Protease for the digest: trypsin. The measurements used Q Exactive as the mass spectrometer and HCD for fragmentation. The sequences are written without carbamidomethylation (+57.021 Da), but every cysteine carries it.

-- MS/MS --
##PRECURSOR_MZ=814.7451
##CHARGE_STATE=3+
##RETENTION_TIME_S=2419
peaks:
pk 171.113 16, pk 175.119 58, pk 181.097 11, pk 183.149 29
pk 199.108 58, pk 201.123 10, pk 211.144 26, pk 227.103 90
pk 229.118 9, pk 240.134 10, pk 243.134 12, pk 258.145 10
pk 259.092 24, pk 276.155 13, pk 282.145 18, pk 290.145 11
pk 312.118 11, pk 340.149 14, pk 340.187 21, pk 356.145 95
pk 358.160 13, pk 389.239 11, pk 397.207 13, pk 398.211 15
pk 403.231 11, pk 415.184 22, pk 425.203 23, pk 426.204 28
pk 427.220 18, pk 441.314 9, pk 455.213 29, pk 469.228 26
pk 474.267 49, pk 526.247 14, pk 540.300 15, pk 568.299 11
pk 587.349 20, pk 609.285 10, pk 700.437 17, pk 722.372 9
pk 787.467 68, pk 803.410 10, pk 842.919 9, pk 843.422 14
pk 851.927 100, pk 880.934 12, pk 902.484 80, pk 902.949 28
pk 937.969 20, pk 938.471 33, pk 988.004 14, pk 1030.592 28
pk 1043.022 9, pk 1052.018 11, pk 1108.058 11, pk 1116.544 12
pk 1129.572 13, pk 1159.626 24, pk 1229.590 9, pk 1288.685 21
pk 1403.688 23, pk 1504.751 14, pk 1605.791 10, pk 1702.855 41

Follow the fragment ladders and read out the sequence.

The precursor's neutral mass is 2441.213 Da, given m/z 814.7451 and charge 3+.

y series, C-terminal residue first, counted from water plus a proton (19.018):
y1 175.119: +156.101 = R
y2 290.145: +115.026 = D
y3 403.231: +113.086 = L/I
y4 474.267: +71.036 = A
y5 587.349: +113.082 = L/I
y6 700.437: +113.088 = L/I
y7 787.467: +87.030 = S
y8 902.484: +115.017 = D
y9 1030.592: +128.108 = K
y10 1159.626: +129.034 = E
y11 1288.685: +129.059 = E
y13 1504.751: +216.066 = tentatively D + T, or E + S, order unknown
y14 1605.791: +101.040 = T
y15 1702.855: +97.064 = P
From the last y ion to the intact peptide (MH+): 739.37 = an unassigned stretch

For the b series, read from the N-terminus and start from a proton (1.007):
b2 211.144: +210.137 = tentatively L/I + P, order unknown
b3 340.187: +129.043 = E
b4 469.228: +129.041 = E
b5 568.299: +99.071 = V
b(n) 938.471: +370.172 = an unassigned stretch

Across the two ladders, b 568.299 to the complement of y 1702.855: 172.07 = tentatively A + T, order unknown

Together the steps give [210.137]EEV[172.07]PT[216.066]EEKDSLLALDR, with each open stretch written as its mass. Read L as L or I.

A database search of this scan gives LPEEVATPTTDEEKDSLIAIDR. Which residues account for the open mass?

LP weighs 210.137, for the gap of 210.137.
AT weighs 172.085, for the gap of 172.07.
TD weighs 216.075, for the gap of 216.066.
Calculated mass 2441.217 Da; observed 2441.213 Da.

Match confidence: firm, 99%
Peak annotations: 171.11 internal-VA | 175.12 y1 | 181.10 internal-TP-H2O | 183.15 a2 | 199.11 internal-TP | 201.12 internal-SL | 211.14 b2 | 227.10 internal-PE | 229.12 internal-EV | 240.13 internal-EK-H2O | 258.15 internal-EK | 259.09 internal-EE | 290.15 y2 | 340.15 internal-EEV-H2O | 340.19 b3 | 356.15 internal-PEE | 358.16 internal-EEV | 403.23 y3 | 415.18 internal-PTTD | 455.21 internal-PEEV | 469.23 b4 | 474.27 y4 | 526.25 internal-PEEVA | 540.30 a5 | 568.30 b5 | 587.35 y5 | 700.44 y6 | 722.37 b7-H2O | 787.47 y7 | 803.41 y14 2+ | 842.92 y15-H2O 2+ | 843.42 y15-NH3 2+ | 851.93 y15 2+ | 902.48 y8 | 937.97 y17 2+ | 938.47 b9 | 1030.59 y9 | 1043.02 y19-H2O 2+ | 1052.02 y19 2+ | 1116.54 y20 2+ | 1159.63 y10 | 1288.69 y11 | 1403.69 y12 | 1504.75 y13 | 1605.79 y14 | 1702.86 y15